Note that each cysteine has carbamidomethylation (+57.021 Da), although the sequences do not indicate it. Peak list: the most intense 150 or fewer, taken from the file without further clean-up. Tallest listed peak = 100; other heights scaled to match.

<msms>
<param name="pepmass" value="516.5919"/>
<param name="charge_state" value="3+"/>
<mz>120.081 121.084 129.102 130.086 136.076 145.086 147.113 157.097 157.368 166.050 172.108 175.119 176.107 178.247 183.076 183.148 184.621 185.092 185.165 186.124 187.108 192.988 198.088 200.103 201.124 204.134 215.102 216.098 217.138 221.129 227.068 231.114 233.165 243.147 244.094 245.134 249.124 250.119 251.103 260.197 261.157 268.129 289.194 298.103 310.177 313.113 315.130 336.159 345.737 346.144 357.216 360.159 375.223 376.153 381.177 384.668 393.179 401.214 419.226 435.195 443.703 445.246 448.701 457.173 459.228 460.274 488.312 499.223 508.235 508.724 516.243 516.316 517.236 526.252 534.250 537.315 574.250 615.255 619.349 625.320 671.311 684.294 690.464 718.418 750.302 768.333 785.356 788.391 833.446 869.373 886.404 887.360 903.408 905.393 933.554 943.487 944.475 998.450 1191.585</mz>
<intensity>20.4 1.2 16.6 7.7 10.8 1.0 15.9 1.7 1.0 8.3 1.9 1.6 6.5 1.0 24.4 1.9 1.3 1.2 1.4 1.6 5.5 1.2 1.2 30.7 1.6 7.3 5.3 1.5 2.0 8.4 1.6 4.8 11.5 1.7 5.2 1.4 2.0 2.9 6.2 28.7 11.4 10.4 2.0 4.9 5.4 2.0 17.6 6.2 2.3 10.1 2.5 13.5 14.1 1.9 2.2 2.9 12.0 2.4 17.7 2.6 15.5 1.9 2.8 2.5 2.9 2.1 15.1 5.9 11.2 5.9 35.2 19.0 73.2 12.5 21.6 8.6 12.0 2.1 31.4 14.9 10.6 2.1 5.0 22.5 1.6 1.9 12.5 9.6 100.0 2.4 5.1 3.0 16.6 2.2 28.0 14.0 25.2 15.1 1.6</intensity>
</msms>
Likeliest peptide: FLPSTVDYVDTYK [99%]
Elemental formula: C73H106N14O23
Calculated monoisotopic mass: 1546.7555 Da
Intensity explained: 15%
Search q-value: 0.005
Observed mass: 1546.754 Da
Order not fixed by the main ion series: F1-S4, T5-V6, D10-T11
Peak labels:
120.081  imm. F
121.084  imm. F iso1
129.102  y(1)-H2O+
130.086  y(1)-NH3+
136.076  imm. Y
147.113  y(1)+
233.165  a(2)+
243.147  b(2)-H2O+
310.177  y(2)+
445.246  b(4)+
526.252  y(4)+
625.320  y(5)+
788.391  y(6)+
903.408  y(7)+

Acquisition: The study's record names Spodoptera frugiperda and Trichoplusia ni. The sample: strain: High Five; material: cells; extract: tryptic peptides, high pH reversed-phase prefractionated; method: MaxQuant Andromeda peak list, HCD FTMS. Proteolysis: trypsin. Processing: isotope clusters collapsed and converted to charge 1; other peaks left as measured.